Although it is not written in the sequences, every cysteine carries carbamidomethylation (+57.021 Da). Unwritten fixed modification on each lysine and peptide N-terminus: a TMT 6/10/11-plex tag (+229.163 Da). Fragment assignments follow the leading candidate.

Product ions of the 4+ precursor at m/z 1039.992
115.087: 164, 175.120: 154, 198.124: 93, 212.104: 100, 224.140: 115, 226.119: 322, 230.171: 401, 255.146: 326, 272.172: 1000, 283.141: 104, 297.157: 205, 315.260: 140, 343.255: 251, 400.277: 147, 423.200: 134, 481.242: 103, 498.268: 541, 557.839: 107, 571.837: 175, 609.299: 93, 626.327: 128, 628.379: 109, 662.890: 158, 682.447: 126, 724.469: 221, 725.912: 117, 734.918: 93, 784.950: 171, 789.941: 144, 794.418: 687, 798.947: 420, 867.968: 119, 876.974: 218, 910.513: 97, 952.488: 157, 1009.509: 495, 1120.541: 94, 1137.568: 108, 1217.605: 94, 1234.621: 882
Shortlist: no confident match
Neutral mass: 4155.939 Da

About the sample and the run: Taxon: Mus musculus. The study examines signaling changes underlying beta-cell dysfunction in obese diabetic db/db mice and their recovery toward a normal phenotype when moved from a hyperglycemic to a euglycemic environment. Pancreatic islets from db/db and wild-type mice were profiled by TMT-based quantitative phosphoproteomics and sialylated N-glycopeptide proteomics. Conditions of this sample: strain: C57BL/6J; material: pancreatic islets.